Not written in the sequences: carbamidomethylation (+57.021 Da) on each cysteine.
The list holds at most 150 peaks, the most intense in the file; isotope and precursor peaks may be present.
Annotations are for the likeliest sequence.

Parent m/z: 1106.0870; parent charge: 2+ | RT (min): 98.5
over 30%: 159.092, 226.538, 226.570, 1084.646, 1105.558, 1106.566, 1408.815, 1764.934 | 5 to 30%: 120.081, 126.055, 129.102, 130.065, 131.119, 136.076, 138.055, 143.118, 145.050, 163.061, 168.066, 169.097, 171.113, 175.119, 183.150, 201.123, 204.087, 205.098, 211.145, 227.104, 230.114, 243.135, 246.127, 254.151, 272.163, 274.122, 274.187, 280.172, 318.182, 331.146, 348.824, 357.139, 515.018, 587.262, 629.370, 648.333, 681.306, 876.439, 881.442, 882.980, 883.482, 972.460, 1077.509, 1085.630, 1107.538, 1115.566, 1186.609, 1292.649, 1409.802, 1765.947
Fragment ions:
y1 +R: 175.119
y2 +V: 274.187
y6: 648.333
y10: 1084.646
y13 +PNL: 1408.815
y17: 1764.934
y17(2+): 882.980
b2 +GF: 205.098
b3 +L: 318.182
internal LSA-H2O: 254.151
internal LSA: 272.163
internal PDGS: 357.139
imm(F): 120.081
y17(2+)+i: 883.482
y17+i: 1765.947
Peptide candidates:
- GFLEPDGSPNLPLLLSATDVR (good)
Molecular formula: C99H159N25O32; Precursor mass error: +0.5 ppm; Explained intensity: 27%; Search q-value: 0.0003; Precursor neutral mass: 2210.159 Da

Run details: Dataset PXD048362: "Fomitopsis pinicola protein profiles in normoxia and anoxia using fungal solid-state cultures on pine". Origin (species): Fomitopsis pinicola. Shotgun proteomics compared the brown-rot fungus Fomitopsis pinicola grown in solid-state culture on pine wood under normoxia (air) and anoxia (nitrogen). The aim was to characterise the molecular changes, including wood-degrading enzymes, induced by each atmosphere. The peptides come from proteins digested with trypsin. Run on Orbitrap Exploris 480.